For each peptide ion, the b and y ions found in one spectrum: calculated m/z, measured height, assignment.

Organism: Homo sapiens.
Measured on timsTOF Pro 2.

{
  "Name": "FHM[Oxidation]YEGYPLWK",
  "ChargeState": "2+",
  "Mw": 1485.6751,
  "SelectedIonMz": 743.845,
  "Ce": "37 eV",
  "MZ": [285.135, 333.192, 432.170, 446.276, 543.329, 595.233, 706.392, 763.414, 892.456, 944.361, 1055.520, 1154.498, 1202.555, 1339.614],
  "intensity": [100, 31, 39, 42, 88, 64, 91, 30, 47, 31, 35, 30, 39, 55],
  "ann": ["b2+", "y2+", "b3+", "y3+", "y4+", "b4+", "y5+", "y6+", "y7+", "b7+", "y8+", "b9+", "y9+", "y10+"]
}

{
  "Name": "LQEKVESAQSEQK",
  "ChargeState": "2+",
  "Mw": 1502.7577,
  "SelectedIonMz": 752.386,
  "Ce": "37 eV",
  "MZ": [275.171, 371.193, 491.246, 499.287, 598.356, 619.305, 690.342, 727.398, 777.374, 814.430, 906.416, 1005.485, 1133.580, 1229.601, 1262.622],
  "intensity": [75, 39, 49, 48, 76, 52, 72, 12, 60, 12, 25, 100, 28, 31, 33],
  "ann": ["y2+", "b3+", "y4+", "b4+", "b5+", "y5+", "y6+", "b6+", "y7+", "b7+", "y8+", "y9+", "y10+", "b11+", "y11+"]
}

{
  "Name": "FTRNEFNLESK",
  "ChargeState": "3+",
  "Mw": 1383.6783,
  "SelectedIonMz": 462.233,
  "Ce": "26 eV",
  "MZ": [234.145, 324.659, 363.187, 405.224, 455.214, 476.271, 511.756, 519.267, 568.788, 576.278, 590.314, 619.312, 619.794, 648.310, 737.383, 795.378, 909.421, 1022.505],
  "intensity": [24, 50, 29, 31, 31, 51, 21, 40, 24, 13, 70, 52, 38, 100, 44, 33, 30, 5],
  "ann": ["y2+", "b5++", "y3+", "b3+", "b7++", "y4+", "b8++", "b4+", "y9++", "b9++", "y5+", "y10++", "b10++", "b5+", "y6+", "b6+", "b7+", "b8+"]
}

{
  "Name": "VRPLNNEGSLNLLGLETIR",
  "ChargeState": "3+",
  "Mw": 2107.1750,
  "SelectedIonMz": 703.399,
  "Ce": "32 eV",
  "MZ": [256.177, 290.682, 347.703, 389.251, 412.225, 440.735, 457.787, 466.314, 484.251, 518.293, 540.793, 580.357, 597.815, 614.867, 631.377, 643.377, 654.357, 688.399, 694.399, 710.899, 739.410, 801.483, 823.442, 880.464, 914.567, 967.496, 1028.610, 1080.580, 1194.623, 1285.747, 1307.707],
  "intensity": [39, 19, 31, 12, 20, 19, 27, 10, 20, 32, 28, 4, 10, 13, 23, 14, 22, 100, 20, 10, 12, 39, 13, 19, 30, 24, 31, 24, 41, 19, 8],
  "ann": ["b2+", "b5++", "b6++", "y3+", "b7++", "b8++", "y8++", "b4+", "b9++", "y4+", "b10++", "b5+", "b11++", "y11++", "y5+", "y12++", "b12++", "y6+", "b6+", "b13++", "b14++", "y7+", "b7+", "b8+", "y8+", "b9+", "y9+", "b10+", "b11+", "y12+", "b12+"]
}

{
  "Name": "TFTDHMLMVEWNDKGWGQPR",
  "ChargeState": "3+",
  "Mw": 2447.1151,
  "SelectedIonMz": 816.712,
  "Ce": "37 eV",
  "MZ": [272.172, 350.171, 400.230, 414.727, 457.252, 465.198, 472.241, 489.215, 602.257, 603.270, 622.302, 643.331, 686.823, 700.353, 733.297, 736.357, 801.878, 810.845, 828.448, 846.381, 858.420, 923.940, 943.474, 977.422, 992.469, 1049.983, 1057.517, 1076.490, 1100.507, 1174.041, 1205.533, 1243.597, 1372.639, 1391.612, 1505.655, 1602.748],
  "intensity": [25, 70, 11, 81, 43, 26, 28, 39, 48, 21, 100, 34, 69, 75, 52, 51, 29, 87, 28, 43, 37, 70, 28, 34, 26, 11, 26, 10, 58, 44, 63, 23, 23, 26, 16, 21],
  "ann": ["y2+", "b3+", "y3+", "y7++", "y4+", "b4+", "y8++", "b8++", "b5+", "b10++", "y10++", "y5+", "y11++", "y6+", "b6+", "y12++", "y13++", "b13++", "y7+", "b7+", "y14++", "y15++", "y8+", "b8+", "y16++", "y17++", "y9+", "b9+", "y18++", "y19++", "b10+", "y10+", "y11+", "b11+", "b12+", "y13+"]
}

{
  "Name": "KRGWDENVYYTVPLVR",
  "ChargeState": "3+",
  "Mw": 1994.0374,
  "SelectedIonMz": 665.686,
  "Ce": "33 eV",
  "MZ": [274.187, 443.712, 484.324, 493.246, 528.304, 583.393, 643.331, 684.440, 772.374, 847.504, 886.417, 985.485, 1010.567, 1109.635, 1148.548],
  "intensity": [74, 54, 100, 43, 59, 56, 23, 59, 25, 46, 52, 63, 55, 12, 56],
  "ann": ["y2+", "b7++", "y4+", "b8++", "b4+", "y5+", "b5+", "y6+", "b6+", "y7+", "b7+", "b8+", "y8+", "y9+", "b9+"]
}

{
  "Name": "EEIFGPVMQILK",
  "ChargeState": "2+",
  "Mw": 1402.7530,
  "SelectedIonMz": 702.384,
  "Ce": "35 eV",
  "MZ": [259.092, 260.197, 372.177, 373.281, 501.340, 576.266, 632.380, 731.448, 772.388, 828.501, 885.523, 903.428, 1032.591, 1145.675],
  "intensity": [52, 29, 72, 43, 39, 38, 46, 19, 46, 40, 100, 37, 26, 37],
  "ann": ["b2+", "y2+", "b3+", "y3+", "y4+", "b5+", "y5+", "y6+", "b7+", "y7+", "y8+", "b8+", "y9+", "y10+"]
}